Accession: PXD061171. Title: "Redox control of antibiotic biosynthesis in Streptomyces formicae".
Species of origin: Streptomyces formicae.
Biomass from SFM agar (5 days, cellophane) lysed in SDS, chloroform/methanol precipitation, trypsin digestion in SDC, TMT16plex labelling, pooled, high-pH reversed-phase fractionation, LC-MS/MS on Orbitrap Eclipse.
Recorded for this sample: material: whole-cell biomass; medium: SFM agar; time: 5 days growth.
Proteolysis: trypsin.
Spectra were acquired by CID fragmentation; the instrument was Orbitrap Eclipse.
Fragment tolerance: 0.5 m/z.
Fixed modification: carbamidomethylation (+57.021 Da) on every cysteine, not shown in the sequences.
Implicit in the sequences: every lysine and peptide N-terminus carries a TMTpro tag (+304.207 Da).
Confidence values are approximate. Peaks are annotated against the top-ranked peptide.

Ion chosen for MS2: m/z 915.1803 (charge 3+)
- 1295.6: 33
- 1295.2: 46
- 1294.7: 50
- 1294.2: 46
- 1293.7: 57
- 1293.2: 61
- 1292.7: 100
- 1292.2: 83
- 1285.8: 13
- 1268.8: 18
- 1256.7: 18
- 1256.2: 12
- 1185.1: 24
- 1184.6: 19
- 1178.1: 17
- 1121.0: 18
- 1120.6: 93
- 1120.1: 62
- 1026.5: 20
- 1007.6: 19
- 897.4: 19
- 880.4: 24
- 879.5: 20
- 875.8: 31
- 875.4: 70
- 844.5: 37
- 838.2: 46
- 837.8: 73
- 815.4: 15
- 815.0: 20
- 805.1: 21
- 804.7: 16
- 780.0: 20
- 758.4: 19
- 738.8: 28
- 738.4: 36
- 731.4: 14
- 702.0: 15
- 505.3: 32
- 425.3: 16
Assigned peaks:
ion	m/z
b2+	505.3
b4+	731.4
y14++	738.4
b5+	844.5
y19++	1007.6
y21++	1120.6
y22++	1185.1
b21++	1256.7
b9+	1268.8
First choice: AEPELPLVDVAYSLATTRPALGR
ID confidence: 90%
Next best: none
Modified residues: only the fixed ones
Chemical formula: C117[13C]7H204N30[15N]2O37
Error: -1.8 ppm
Matched intensity: 21%
Bonds covered: 6 of 22
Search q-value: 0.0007
Protein match: Malonyl CoA-acyl carrier protein transacylase (KY5_7334, A0A291QLB3)
Precursor neutral mass: 2742.519 Da
Order taken from the database: P3-E4, P6-D9, V10-L21, G22-R23